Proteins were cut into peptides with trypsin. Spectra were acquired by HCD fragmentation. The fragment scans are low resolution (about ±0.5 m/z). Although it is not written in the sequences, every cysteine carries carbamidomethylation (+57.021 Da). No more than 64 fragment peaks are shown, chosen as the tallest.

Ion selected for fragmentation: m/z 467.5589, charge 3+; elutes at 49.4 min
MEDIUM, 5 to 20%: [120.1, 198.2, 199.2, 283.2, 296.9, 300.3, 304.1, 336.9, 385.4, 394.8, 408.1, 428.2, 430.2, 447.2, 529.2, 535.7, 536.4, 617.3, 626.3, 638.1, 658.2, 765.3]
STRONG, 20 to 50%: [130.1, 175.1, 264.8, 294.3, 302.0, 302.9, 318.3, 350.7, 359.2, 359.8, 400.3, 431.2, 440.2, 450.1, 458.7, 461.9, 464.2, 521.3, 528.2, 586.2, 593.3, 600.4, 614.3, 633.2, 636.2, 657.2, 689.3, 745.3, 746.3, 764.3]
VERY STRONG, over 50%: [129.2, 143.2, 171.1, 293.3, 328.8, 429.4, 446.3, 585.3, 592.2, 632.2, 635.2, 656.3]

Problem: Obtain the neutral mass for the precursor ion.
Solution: Computed: 1399.655 Da. Method: (m/z − 1.00728) × 3.

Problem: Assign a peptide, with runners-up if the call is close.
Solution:
* DSKDWLAGPHM[Oxidation]K (very strong)

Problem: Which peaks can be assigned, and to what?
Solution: 328.8 (y6²⁺), 385.4 (y7²⁺), 428.2 (b8-H2O²⁺ or b4-H2O), 429.4 (y11³⁺), 431.2 (y3), 446.3 (b4), 447.2 (b4 isotope), 528.2 (y4), 529.2 (y4 isotope), 535.7 (y9²⁺), 585.3 (y5), 586.2 (y5 isotope), 632.2 (b5), 633.2 (b5 isotope), 656.3 (y6), 657.2 (y6 isotope), 745.3 (b6)